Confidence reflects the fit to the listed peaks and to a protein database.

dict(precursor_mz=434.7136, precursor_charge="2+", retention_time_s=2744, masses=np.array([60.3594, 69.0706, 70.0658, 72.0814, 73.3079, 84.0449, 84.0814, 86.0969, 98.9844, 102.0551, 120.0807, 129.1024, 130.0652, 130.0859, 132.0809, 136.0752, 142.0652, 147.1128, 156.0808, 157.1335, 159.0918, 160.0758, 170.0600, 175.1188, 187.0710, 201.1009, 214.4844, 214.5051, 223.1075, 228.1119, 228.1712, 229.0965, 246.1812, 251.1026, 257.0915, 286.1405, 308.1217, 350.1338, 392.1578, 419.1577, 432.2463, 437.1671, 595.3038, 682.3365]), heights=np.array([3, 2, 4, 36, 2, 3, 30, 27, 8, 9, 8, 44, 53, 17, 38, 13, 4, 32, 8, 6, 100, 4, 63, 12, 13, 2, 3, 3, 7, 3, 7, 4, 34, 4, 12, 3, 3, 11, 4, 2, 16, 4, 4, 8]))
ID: WSYGEVK, confident, 99%
Mass error: -0.0 ppm; Matched intensity: 55%; Bonds covered: 5 of 6; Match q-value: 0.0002; Neutral mass: 867.413 Da; Order taken from the database: G4-E5
Interpreted peaks: 159.0918: Imm-W, 129.1024: y1-H2O, 72.0814: Imm-V, 246.1812: y2, 147.1128: y1, 84.0814: Imm-K-NH3, 130.0859: y1-NH3, 432.2463: y4, 136.0752: Imm-Y, 350.1338: internal YGE, 102.0551: Imm-E, 682.3365: y6, 228.1712: y2-H2O, 595.3038: y5, 437.1671: internal SYGE, 84.0449: Imm-E-H2O, 308.1217: internal SYG, 286.1405: internal GEV

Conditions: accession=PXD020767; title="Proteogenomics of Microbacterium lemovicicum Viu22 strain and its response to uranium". The specimen is from Microbacterium sp. LEw-1055. Conditions of this sample: strain: Viu22. The digest was prepared with trypsin. Instrument for these spectra: Q Exactive HF.